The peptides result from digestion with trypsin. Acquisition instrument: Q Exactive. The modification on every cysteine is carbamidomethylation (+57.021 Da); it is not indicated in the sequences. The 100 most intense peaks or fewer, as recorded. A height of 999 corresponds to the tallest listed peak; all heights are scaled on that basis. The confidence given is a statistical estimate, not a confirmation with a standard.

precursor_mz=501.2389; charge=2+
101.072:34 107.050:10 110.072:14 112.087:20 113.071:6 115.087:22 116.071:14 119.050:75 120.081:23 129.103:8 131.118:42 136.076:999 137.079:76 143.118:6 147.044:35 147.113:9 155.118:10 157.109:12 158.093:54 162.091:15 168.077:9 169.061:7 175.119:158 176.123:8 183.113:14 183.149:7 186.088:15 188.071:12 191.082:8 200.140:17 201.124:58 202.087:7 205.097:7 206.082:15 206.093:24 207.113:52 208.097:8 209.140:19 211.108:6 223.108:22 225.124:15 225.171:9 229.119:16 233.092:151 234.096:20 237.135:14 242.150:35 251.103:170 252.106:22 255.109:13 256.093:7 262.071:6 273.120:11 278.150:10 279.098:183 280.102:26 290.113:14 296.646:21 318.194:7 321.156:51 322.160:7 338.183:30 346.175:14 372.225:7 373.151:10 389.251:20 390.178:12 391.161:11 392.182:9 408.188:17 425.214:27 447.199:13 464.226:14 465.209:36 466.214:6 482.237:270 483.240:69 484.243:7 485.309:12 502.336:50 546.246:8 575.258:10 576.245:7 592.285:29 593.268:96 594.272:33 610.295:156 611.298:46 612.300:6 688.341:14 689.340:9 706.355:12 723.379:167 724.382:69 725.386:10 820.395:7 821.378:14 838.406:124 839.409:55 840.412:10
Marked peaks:
m/z 175.119: y1 +R
m/z 338.183: y2 +Y
m/z 425.214: y3 +S
m/z 482.237: y4 +G
m/z 610.295: y5 +Q
m/z 723.379: y6 +L
m/z 838.406: y7 +D
m/z 279.098: b2 +YD
m/z 392.182: b3 +L
m/z 157.109: y1-H2O
m/z 158.093: y1-NH3
m/z 321.156: y2-NH3
m/z 408.188: y3-NH3
m/z 464.226: y4-H2O
m/z 465.209: y4-NH3
m/z 592.285: y5-H2O
m/z 593.268: y5-NH3
m/z 296.646: y5-H2O^2+
m/z 706.355: y6-NH3
m/z 820.395: y7-H2O
m/z 821.378: y7-NH3
m/z 251.103: a2
m/z 186.088: internal QG
m/z 201.124: internal DL-CO
m/z 229.119: internal DL
m/z 242.150: internal LQ
m/z 255.109: internal QGS-H2O
m/z 273.120: internal QGS
m/z 101.072: immonium Q
m/z 112.087: immonium R-NH3
m/z 136.076: immonium Y
m/z 137.079: immonium Y iso1
m/z 176.123: y1 iso1
m/z 252.106: a2 iso1
m/z 280.102: b2 iso1
m/z 322.160: y2-NH3 iso1
m/z 466.214: y4-NH3 iso1
m/z 483.240: y4 iso1
m/z 484.243: y4 iso2
m/z 594.272: y5-NH3 iso1
m/z 611.298: y5 iso1
m/z 612.300: y5 iso2
m/z 724.382: y6 iso1
m/z 725.386: y6 iso2
m/z 839.409: y7 iso1
m/z 840.412: y7 iso2
Matches:
1. YDLQGSYR 99%
Precursor mass error: +1.8 ppm
Bonds covered: 7 of 7
Precursor neutral mass: 1000.463 Da
Order not shown by the fragments: none